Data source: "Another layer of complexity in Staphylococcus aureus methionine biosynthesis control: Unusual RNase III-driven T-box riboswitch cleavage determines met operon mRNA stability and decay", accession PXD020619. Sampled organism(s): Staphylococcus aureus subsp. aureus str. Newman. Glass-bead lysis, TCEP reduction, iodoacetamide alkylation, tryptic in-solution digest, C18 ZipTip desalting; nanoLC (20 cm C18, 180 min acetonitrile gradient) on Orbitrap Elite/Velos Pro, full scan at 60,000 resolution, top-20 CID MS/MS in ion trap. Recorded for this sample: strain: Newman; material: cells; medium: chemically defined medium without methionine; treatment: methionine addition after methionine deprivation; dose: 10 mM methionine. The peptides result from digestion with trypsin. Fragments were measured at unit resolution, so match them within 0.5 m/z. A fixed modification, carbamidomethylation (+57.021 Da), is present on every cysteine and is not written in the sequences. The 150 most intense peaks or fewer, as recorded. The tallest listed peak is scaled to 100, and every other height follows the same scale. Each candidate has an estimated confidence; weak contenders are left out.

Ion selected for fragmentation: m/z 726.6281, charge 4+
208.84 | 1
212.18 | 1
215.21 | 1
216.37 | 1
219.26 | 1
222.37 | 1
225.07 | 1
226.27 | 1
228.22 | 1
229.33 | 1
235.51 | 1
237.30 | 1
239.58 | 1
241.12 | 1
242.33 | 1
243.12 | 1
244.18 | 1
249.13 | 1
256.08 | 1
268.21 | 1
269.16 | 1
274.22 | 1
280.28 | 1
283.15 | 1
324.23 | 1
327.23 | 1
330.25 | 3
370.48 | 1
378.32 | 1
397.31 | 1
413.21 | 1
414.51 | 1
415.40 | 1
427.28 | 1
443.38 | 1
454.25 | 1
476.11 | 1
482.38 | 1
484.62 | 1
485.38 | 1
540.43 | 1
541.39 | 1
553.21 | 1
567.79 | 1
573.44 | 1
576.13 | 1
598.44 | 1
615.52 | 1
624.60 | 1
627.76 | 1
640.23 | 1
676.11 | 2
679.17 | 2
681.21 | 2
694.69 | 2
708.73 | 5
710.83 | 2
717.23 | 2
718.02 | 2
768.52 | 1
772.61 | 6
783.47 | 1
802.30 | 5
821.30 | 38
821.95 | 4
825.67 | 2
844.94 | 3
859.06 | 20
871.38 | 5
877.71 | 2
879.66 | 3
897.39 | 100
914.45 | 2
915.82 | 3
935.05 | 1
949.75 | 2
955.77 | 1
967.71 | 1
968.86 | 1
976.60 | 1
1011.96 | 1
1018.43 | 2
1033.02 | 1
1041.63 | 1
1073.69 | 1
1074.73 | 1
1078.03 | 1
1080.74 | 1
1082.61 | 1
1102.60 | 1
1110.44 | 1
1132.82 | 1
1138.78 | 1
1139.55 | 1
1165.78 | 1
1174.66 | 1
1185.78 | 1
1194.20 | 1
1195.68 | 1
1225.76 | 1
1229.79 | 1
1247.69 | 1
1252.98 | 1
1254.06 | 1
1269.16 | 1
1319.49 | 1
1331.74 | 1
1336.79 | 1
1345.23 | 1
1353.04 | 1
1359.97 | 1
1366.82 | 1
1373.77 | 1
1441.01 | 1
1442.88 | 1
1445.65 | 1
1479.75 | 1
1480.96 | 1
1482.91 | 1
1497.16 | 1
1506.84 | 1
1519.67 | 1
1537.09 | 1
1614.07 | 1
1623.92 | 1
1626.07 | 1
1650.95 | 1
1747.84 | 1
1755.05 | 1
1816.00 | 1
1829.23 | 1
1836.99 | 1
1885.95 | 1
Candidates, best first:
1) TLDIGGQALHAGLIGFEHPVTGEYIER(+10): very high
Chemical formula: C124[13C]6H201N31[15N]4O40 | Monoisotopic mass: 2902.4853 Da | Precursor mass error: -0.7 ppm | Share of listed intensity explained: 68% | Bonds covered: 6 of 26 | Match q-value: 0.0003 | Protein match: Pseudouridine synthase (NWMN_1108, A0A0H3K874) | Protein positions: 259-285 | Neutral mass: 2902.483 Da | Order not fixed by the main ion series: T1-L2, G6-I14, G15-H18, P19-R27
Peak assignments: 897.39 -> y(25)^3, 821.30 -> y(23)^3, 859.06 -> y(24)^3, 772.61 -> y(13)^2, 802.30 -> y(22)^3, 915.82 -> b(18)^2, 330.25 -> b(3), 681.21 -> b(14)^2